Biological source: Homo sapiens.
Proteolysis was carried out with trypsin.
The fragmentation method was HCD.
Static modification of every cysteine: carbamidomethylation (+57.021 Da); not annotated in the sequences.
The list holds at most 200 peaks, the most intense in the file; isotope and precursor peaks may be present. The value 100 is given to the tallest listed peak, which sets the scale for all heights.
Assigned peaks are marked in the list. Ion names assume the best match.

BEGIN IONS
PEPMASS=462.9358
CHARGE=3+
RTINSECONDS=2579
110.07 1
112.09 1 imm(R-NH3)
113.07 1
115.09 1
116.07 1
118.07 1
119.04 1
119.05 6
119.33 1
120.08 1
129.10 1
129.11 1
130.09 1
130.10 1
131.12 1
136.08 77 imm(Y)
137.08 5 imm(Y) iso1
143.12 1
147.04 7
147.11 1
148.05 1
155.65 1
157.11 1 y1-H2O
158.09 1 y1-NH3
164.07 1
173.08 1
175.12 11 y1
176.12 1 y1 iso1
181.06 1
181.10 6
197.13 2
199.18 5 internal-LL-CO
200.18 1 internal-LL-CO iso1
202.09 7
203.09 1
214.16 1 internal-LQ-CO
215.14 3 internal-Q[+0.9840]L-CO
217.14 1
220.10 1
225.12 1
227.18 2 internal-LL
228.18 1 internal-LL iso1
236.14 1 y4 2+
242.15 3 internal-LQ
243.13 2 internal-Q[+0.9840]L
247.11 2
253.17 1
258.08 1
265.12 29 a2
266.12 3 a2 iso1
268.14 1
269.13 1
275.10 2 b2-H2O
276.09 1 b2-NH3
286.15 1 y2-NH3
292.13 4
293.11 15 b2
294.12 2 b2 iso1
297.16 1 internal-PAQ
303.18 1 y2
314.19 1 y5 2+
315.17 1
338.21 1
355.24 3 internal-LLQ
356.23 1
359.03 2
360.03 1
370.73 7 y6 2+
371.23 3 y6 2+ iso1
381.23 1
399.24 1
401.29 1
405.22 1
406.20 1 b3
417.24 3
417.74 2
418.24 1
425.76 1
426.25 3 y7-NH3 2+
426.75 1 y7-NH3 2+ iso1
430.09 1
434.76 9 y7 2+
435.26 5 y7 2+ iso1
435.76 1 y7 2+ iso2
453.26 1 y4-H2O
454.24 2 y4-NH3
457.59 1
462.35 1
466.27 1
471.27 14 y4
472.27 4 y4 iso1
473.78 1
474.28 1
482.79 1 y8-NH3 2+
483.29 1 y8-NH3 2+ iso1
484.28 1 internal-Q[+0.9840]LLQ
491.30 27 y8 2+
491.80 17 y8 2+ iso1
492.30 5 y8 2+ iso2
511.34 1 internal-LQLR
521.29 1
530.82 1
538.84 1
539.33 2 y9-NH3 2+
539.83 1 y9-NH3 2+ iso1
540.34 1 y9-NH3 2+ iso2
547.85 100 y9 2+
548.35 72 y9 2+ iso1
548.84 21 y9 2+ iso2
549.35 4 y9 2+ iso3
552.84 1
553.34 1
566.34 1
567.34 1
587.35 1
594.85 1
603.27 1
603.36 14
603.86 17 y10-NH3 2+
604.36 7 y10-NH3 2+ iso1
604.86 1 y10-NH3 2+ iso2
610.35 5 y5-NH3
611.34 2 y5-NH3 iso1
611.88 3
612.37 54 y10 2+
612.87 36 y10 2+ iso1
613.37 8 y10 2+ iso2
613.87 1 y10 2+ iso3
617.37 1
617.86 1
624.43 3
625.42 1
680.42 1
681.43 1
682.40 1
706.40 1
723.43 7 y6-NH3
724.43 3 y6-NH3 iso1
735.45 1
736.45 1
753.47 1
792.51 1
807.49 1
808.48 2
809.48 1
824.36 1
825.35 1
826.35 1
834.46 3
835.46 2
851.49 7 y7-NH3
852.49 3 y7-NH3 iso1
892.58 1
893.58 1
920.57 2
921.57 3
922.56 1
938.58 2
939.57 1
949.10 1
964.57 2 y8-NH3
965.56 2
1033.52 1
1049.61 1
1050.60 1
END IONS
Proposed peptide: YQ[+0.9840]LLQLRPAQR (confidence 0.99)
Molecular formula: C62H103N19O17 | Precursor error: +5.5 ppm | Backbone bonds with an ion: 9 of 10 | Protein match: N-alpha-acetyltransferase 15, NatA auxiliary subunit (NAA15, Q9BXJ9) | Residues: 138-148